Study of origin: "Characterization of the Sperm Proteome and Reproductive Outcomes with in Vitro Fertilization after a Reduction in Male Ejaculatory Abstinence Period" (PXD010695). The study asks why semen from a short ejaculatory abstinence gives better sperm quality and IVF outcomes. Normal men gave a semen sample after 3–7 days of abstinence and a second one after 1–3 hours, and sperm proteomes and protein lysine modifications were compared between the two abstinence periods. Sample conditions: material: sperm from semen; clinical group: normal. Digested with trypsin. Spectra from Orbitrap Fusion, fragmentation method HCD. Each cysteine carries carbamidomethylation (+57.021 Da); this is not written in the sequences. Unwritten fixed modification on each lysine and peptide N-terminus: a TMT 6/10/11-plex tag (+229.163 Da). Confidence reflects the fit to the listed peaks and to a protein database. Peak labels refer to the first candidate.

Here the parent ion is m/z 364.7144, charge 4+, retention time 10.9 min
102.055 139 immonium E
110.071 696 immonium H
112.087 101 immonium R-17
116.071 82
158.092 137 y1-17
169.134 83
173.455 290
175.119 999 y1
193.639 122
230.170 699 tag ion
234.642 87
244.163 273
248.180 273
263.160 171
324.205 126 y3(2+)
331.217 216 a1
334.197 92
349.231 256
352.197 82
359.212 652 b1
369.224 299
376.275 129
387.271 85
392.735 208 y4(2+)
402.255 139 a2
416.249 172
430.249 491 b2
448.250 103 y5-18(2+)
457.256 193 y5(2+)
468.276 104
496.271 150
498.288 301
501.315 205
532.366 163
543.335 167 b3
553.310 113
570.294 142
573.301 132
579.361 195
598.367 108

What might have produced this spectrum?
  EALEHKDR, almost certain, 99%

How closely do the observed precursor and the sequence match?
+2.6 ppm, based on a calculated m/z of 364.7135.

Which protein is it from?
Tropomodulin-3 (TMOD3, Q9NYL9), residues 76 to 83.